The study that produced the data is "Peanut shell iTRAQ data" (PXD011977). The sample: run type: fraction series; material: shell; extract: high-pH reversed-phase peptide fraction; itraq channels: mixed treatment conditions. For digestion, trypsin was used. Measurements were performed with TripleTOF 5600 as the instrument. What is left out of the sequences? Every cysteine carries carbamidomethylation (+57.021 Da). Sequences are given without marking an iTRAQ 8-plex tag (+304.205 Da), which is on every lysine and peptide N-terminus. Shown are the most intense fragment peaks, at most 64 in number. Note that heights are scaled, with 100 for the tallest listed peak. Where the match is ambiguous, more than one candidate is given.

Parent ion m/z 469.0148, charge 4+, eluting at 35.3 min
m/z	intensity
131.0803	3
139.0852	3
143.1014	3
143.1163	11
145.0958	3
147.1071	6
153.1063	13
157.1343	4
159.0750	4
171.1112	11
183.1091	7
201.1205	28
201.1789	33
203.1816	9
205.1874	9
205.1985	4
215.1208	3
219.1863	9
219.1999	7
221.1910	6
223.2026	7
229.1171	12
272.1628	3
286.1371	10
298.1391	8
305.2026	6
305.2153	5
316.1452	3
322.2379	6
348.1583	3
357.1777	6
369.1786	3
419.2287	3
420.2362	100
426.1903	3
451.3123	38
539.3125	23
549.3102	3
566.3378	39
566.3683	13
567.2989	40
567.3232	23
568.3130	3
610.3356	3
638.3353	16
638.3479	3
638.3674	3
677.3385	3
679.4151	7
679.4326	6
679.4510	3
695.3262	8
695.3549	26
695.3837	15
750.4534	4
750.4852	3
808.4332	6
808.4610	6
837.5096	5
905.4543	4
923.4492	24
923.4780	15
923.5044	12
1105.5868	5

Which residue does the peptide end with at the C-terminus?
It is lysine (K).

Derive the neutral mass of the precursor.
Taking the proton mass 1.00728 off the m/z and then multiplying by 4 gives 1872.030 Da.

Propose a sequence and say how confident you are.
DFAGLDISALDK
Confidence: 99%
Alternative assignments: none in contention

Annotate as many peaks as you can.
{"y1+": 451.3123, "y2+": 566.3378, "y3+": 679.4326, "y4+": 750.4534, "y5+": 837.5096, "b1+": 420.2362, "b2+": 567.2989, "b3+": 638.3479, "b4+": 695.3549, "b5+": 808.4610, "b6+": 923.4780, "y2-NH3+": 549.3102, "b4-H2O+": 677.3385, "b6-H2O+": 905.4543, "b8-H2O+": 1105.5868, "a2+": 539.3125, "a3+": 610.3356, "internal SA-CO": 131.0803, "internal GL-CO": 143.1163, "internal SA": 159.0750, "internal GL": 171.1112, "internal IS": 201.1205, "internal LD": 229.1171, "internal GLD": 286.1371, "internal DIS-H2O": 298.1391, "internal DIS": 316.1452}

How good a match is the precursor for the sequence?
A theoretical m/z of 469.0186 puts the error at -8.2 ppm.

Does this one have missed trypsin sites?
Missed sites: 0.